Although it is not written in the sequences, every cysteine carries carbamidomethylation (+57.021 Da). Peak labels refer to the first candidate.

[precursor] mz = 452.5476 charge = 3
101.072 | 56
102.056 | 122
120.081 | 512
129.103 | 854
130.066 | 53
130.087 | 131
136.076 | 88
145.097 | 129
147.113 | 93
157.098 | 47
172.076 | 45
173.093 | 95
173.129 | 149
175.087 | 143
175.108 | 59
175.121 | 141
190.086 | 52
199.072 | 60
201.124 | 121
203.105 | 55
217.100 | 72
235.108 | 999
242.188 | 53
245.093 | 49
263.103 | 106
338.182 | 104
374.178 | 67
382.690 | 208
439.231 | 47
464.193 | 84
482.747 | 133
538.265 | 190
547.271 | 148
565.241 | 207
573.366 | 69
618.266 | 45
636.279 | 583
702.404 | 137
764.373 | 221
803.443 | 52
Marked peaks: y1 (175.121); y3 (464.193); y4 (565.241); y5 (636.279); y6 (764.373); y6++ (382.690); y7++ (439.231); y8++ (482.747); y9++ (547.271); b2 (263.103); y5-H2O (618.266); y6-NH3++ (374.178); y9-H2O++ (538.265); b2-H2O (245.093); a2 (235.108); internal-AT-CO (145.097); internal-AT (173.093); internal-SL-CO (173.129); internal-SL (201.124); internal-LK (242.188); immonium E (102.056); immonium F (120.081)
Top hit: DFESLKATCER
Est. probability: 99%
PTMs: only the fixed ones; Formula: C56H90N16O21S; Calculated monoisotopic mass: 1354.6187 Da; Mass error: +1.7 ppm; Backbone bonds with an ion: 8 of 10; From protein: Myosin phosphatase Rho-interacting protein (Mprip, Q5SWZ5); Position in protein: 1947-1957; Residues the ladder does not order: D1-F2, C9-E10

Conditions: Species in the dataset: Homo sapiens and Mus musculus. The study maps the composition of the excitatory synapse by proteomics of postsynaptic density (PSD) preparations from human iPSC-derived induced neurons and third-trimester fetal human cortex. It also maps the interactors of the neurodevelopmental disorder proteins CUL3 and DDX3X by immunoprecipitation from adult mouse cortex, with IgG as control. Sample details: material: cortex; genotype: wild type; treatment: immunoprecipitation with anti-CUL3; time: adult; extract: immunoprecipitate. Proteins were cut into peptides with trypsin. MS/MS on Q Exactive, fragmentation by HCD.